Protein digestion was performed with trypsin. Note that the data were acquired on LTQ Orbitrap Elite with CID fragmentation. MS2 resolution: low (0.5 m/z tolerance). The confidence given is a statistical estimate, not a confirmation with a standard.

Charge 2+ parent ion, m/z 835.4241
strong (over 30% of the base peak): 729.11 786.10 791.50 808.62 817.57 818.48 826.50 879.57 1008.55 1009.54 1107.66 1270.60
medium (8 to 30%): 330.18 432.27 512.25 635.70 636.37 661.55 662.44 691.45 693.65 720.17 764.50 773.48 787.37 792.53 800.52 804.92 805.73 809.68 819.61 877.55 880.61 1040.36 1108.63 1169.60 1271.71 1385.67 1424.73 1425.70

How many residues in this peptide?
Its length is 15 residues.

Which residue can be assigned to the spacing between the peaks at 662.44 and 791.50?
The gap amounts to 129.06; the matching residue is glutamate (E) at residue mass 129.04.

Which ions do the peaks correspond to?
432.27	y4
661.55	y6 +TK
808.62	y7 +F
879.57	y8 +A
1008.55	y9 +E
1107.66	y10 +V
1270.60	y11 +Y
1385.67	y12 +D
693.65	y12++
729.11	y13++ +A
786.10	y14++ +N
662.44	b6
791.50	b7 +E
1424.73	b13
720.17	y13-H2O++
773.48	b7-H2O
826.50	prec-H2O++
792.53	b7 isotope
809.68	y7 isotope
880.61	y8 isotope
1108.63	y10 isotope
1271.71	y11 isotope
1425.70	b13 isotope

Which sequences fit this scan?
VNADYVEAFTKGEVK
Confidence in the match: 99%
Other contenders: nothing close

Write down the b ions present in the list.
b6, b7 and b13.

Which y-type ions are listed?
y4, y6, y7, y8, y9, y10, y11, y12, y13 and y14.

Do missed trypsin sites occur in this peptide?
1, on the C-terminal side of K11.